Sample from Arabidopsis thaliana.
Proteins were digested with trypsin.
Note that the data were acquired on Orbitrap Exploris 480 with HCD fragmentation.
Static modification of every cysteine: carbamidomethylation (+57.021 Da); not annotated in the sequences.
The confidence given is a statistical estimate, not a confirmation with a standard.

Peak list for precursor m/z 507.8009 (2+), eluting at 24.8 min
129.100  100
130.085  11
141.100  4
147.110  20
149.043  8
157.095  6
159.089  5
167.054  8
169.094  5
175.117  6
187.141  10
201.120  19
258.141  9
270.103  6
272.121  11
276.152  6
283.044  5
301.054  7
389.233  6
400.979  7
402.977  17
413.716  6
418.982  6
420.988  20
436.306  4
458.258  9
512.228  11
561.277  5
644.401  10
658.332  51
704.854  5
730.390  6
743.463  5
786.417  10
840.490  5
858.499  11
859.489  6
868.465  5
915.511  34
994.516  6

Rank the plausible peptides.
VGDVVRLEK
How sure: 99%

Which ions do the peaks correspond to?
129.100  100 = a2
130.085  11 = y1-17
141.100  4 = unknown
147.110  20 = y1
149.043  8 = unknown
157.095  6 = b2
159.089  5 = unknown
167.054  8 = unknown
169.094  5 = unknown
175.117  6 = unknown
187.141  10 = unknown
201.120  19 = unknown
258.141  9 = y2-18
270.103  6 = unknown
272.121  11 = b3
276.152  6 = y2
283.044  5 = unknown
301.054  7 = unknown
389.233  6 = y3
400.979  7 = unknown
402.977  17 = unknown
413.716  6 = unknown
418.982  6 = unknown
420.988  20 = unknown
436.306  4 = unknown
458.258  9 = y8^2+
512.228  11 = unknown
561.277  5 = unknown
644.401  10 = y5
658.332  51 = unknown
704.854  5 = unknown
730.390  6 = unknown
743.463  5 = y6
786.417  10 = unknown
840.490  5 = y7-18
858.499  11 = y7
859.489  6 = unknown
868.465  5 = b8
915.511  34 = y8
994.516  6 = unknown

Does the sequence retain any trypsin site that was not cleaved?
1, on the C-terminal side of R6.